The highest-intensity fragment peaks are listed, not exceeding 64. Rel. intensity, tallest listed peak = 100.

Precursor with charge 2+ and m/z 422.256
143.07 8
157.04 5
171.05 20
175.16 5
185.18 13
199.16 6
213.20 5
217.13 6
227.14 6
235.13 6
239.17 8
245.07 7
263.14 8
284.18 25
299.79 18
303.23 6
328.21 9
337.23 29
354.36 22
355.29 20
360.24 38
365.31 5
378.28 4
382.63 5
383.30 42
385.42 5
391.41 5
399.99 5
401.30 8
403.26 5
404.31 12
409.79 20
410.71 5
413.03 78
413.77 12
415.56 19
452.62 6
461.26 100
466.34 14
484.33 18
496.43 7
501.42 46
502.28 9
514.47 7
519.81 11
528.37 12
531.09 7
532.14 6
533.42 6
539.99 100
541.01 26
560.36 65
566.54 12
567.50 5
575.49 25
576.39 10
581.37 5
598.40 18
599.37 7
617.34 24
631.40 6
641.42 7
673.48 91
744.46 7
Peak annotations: 175.16 y1, 303.23 y3, 360.24 y4, 461.26 y5, 560.36 y6, 673.48 y7, 337.23 y7++, 744.46 y8, 171.05 b2, 284.18 b3, 383.30 b4, 484.33 b5, 598.40 b7, 157.04 y1-H2O, 365.31 b4-H2O, 466.34 b5-H2O, 143.07 a2, 641.42 a8, 413.03 p-H2O++, 599.37 b7 13C
Sequence: VALVTGGAR 99%
PTMs: none; Chemical formula: C36H66N12O11; Theoretical neutral mass: 842.4974 Da; Share of listed intensity explained: 51%; Bonds covered: 8 of 8; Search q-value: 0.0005; Measured neutral mass: 842.497 Da

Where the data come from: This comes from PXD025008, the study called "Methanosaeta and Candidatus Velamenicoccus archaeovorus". Sample conditions: run type: fraction series; organism: Methanosaeta and Candidatus Velamenicoccus archaeovorus (enrichment culture); material: cells; medium: methanogenic medium with limonene as carbon source; fraction: gel slice 10. For digestion, trypsin was used. Which instrument and fragmentation? LTQ Orbitrap Velos and CID. Low-resolution MS/MS; allow 0.5 m/z on fragment masses.